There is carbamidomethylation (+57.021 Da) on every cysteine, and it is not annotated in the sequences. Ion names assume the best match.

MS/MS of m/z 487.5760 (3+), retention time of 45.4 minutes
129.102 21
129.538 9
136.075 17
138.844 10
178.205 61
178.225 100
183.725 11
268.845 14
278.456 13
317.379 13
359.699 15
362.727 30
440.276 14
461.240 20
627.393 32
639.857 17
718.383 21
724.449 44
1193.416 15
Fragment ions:
y5	724.449
y4	627.393
y5++	362.727
Peptide matches:
* FSAGGDSDPPLK(+114.04)R (60%)

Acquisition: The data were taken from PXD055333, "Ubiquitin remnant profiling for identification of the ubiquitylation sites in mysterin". The material is from Homo sapiens. Sample details: strain: HEK293T; material: cells; extract: K-ε-GG ubiquitin remnant peptide enrichment. The enzyme used for digestion was trypsin. Instrument used: Orbitrap Fusion Lumos. Fragmentation used: HCD.